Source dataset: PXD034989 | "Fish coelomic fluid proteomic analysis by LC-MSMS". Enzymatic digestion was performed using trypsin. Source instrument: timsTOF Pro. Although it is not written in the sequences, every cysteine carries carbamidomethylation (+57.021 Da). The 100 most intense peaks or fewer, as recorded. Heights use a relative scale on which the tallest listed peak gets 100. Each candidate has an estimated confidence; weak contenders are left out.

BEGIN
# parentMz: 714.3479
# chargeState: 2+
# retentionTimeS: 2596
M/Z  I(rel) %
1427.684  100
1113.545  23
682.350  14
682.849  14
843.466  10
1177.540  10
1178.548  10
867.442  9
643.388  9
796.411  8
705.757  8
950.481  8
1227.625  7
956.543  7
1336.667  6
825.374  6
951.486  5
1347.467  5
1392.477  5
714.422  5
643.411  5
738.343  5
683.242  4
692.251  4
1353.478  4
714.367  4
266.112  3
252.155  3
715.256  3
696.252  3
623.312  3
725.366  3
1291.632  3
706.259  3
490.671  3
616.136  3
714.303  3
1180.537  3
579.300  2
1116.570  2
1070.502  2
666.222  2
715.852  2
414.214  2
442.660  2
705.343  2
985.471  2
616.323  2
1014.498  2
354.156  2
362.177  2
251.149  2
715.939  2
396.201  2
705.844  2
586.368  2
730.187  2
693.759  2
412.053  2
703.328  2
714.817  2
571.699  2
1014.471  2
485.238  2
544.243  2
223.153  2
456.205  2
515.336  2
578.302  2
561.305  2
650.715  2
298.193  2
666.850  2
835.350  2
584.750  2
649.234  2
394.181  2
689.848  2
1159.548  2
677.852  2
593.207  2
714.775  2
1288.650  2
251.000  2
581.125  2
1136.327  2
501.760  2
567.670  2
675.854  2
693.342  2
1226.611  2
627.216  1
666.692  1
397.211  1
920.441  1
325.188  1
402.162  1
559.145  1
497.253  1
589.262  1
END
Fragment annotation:
ion	m/z
y5	578.302
y6 +F	725.366
y7 +A	796.411
y8 +A	867.442
y9 +M[Oxidation]	1014.471
y10 +Y	1177.540
y10 2+	589.262
b2 +HI	251.149
b3 +Y	414.214
b6 +M[Oxidation]AA	703.328
y3-NH3	362.177
y9-CH4SO	950.481
y10-CH4SO	1113.545
b3-H2O	396.201
a2	223.153
prec-CH4SO 2+	682.350
prec-H2O 2+	705.343
prec	1427.684
prec-CH4SO 2+ isotope	682.849
prec-H2O 2+ isotope	705.844
y9-CH4SO isotope	951.486
y10 isotope	1178.548
Suggested sequence: HIYM[Oxidation]AAFQAGFR, fairly high, 90%
Modified residues: oxidation on M4 | Formula: C66H94N18O16S | Monoisotopic mass: 1426.6816 Da | Intensity explained: 51% | Precursor neutral mass: 1426.681 Da | Residues whose order the peaks leave open: H1-I2, Q8-R12